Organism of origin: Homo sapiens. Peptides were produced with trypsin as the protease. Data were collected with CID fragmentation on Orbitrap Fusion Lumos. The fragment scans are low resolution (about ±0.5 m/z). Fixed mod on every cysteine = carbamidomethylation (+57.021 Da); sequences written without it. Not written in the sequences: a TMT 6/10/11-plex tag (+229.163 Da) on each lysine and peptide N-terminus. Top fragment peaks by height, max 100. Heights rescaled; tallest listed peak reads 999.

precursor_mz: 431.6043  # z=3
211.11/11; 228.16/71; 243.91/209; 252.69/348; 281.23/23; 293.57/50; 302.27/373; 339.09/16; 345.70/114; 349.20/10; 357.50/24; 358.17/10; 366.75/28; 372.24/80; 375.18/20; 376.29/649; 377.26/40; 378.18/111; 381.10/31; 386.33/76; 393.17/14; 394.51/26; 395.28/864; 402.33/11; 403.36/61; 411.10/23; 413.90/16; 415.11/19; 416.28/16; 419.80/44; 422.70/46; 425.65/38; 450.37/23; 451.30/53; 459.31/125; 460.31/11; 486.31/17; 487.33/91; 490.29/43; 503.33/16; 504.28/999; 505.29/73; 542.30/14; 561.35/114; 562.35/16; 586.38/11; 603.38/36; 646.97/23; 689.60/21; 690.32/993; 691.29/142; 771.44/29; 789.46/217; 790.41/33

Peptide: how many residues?
Number of residues: 7.

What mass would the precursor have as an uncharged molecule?
The m/z less the proton mass (1.00728), all multiplied by 3, is 1291.791 Da.

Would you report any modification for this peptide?
No, none to report.

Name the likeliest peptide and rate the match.
FIAEVQK [very high, 99%]

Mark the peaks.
{"376.29": "y1", "504.28": "y2", "252.69": "y2++", "603.38": "y3", "302.27": "y3++", "366.75": "y4++", "490.29": "b2", "561.35": "b3", "690.32": "b4", "345.70": "b4++", "789.46": "b5", "395.28": "b5++", "487.33": "y2-NH3", "771.44": "b5-H2O", "386.33": "b5-H2O++", "505.29": "y2 13C", "562.35": "b3 13C", "691.29": "b4 13C", "790.41": "b5 13C"}

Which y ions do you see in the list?
y1, y2, y3 and y4.

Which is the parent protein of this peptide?
Melanoma-associated antigen D1 (MAGED1, Q9Y5V3), residues 650 to 656.

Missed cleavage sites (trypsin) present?
None were missed.